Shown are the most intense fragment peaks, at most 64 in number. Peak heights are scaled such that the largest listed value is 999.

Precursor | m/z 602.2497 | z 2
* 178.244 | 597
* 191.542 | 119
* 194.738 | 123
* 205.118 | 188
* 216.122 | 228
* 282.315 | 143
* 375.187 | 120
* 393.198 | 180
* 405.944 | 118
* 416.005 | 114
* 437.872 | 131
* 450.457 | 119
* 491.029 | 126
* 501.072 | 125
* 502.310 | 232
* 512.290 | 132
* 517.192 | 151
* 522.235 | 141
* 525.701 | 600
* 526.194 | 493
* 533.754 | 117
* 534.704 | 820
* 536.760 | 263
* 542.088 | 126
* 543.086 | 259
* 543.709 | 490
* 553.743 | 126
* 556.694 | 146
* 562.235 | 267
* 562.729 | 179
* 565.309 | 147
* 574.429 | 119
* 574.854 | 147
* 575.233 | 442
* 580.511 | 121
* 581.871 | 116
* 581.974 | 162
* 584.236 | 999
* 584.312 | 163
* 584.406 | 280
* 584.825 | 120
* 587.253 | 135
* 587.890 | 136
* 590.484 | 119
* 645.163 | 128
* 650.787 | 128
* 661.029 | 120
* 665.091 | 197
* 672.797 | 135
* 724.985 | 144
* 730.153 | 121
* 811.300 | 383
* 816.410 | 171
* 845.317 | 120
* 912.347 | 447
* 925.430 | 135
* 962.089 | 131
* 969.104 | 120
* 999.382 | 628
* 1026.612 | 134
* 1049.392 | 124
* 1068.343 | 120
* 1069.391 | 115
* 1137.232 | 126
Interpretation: WHDQDETSSV (prob. 99%)
Modifications: none
Precursor error: +0.7 ppm
Precursor neutral mass: 1202.485 Da
Order not shown by the fragments: W1-D5
Labelled peaks:
- y2, 205.118
- y4-H2O, 375.187
- y4, 393.198
- y5, 522.235
- b9-H2O(2+), 534.704
- b9(2+), 543.709
- b6, 811.300
- b7, 912.347
- b8, 999.382
- b9-NH3, 1069.391

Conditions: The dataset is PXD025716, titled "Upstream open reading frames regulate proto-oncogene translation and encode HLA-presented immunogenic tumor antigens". In terms of species, the sample is from Homo sapiens. Sample details: material: CD34-enriched hematopoietic progenitor cells from mobilized blood; clinical group: benign (no hematological malignancy); extract: HLA class I peptides (W6/32 immunoaffinity); method: nano-LC-MS/MS, Orbitrap Fusion Lumos, CID, positive. The peptides went into the measurement without being digested by a protease. Precursor fragmentation: CID.